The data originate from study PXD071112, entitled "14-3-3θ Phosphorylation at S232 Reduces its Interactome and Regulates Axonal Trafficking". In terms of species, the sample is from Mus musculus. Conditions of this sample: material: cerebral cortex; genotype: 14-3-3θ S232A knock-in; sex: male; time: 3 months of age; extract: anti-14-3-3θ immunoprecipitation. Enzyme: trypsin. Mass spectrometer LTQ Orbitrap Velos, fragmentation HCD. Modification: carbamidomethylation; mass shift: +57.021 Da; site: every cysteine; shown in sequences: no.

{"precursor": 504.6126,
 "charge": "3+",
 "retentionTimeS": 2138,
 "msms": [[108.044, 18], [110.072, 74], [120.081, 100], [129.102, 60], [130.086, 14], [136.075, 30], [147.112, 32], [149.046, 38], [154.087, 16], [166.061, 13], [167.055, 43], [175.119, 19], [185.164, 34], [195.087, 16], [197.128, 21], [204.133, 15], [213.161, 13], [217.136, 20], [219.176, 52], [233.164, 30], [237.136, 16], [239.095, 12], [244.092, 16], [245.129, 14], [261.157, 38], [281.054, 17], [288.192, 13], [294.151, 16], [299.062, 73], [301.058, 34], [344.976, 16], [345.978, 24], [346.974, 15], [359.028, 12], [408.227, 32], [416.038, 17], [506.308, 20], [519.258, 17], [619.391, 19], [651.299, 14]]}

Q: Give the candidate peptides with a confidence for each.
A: LVVHGLLEDQFGGK - secure

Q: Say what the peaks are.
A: imm H (110.072), imm F (120.081), y1-H2O (129.102), y1-NH3 (130.086), y1 (147.112), a2 (185.164), y2 (204.133), b2 (213.161), y3 (261.157), y4 (408.227), b5 (506.308), y5-NH3 (519.258), b6 (619.391), y6 (651.299)

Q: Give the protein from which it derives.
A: HECT-type E3 ubiquitin transferase (Herc1, E9PZP8), residues 2597 to 2610.